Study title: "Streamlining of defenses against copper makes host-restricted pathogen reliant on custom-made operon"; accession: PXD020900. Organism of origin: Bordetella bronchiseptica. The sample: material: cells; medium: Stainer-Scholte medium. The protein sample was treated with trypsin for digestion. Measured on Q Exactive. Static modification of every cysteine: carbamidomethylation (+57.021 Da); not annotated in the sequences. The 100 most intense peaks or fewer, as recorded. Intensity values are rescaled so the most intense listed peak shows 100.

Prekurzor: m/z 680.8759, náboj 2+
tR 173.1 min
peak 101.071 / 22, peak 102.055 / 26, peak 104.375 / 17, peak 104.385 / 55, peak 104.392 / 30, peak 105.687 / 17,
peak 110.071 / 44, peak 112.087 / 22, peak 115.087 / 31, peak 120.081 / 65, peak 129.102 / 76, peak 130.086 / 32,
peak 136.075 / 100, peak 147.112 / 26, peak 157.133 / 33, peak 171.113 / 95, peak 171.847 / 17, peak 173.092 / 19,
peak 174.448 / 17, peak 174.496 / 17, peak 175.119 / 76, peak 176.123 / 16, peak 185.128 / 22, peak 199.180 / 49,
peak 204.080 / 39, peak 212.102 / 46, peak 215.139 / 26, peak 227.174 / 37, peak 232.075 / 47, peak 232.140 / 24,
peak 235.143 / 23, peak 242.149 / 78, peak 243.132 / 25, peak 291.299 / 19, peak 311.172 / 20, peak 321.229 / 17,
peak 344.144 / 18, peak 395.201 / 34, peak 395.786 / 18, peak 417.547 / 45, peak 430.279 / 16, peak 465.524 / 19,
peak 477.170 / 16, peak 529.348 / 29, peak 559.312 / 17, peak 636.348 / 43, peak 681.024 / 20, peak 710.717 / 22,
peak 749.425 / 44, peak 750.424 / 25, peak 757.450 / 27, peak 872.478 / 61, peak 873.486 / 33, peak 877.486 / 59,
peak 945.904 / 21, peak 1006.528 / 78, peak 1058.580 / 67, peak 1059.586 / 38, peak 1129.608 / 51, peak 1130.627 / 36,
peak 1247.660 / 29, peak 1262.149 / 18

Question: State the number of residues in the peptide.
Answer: 12 residues.

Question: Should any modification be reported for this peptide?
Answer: No modification to report.

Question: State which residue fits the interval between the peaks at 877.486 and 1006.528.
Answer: The spacing comes out at 129.042. That corresponds to glutamate (E), residue mass 129.043.

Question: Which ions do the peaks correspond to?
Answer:
imm(Q)	101.071
imm(E)	102.055
imm(R-NH3)	112.087
imm(Y)	136.075
b2	171.113
y1	175.119
y1 iso1	176.123
y2	232.140
b3	242.149
y3	395.201
y5	636.348
y6	749.425
y6 iso1	750.424
y7	877.486
y8	1006.528
b10	1129.608
y11	1247.660

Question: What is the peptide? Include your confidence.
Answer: IGALEQLQIYGR
Certainty: 0.90
Probable second peptide in the scan: ACASVDEVVAALR/2 at m/z 680.85, with b2 232.075, y4 430.279, y5 529.348, y7 757.450, y8 872.478, y10 1058.580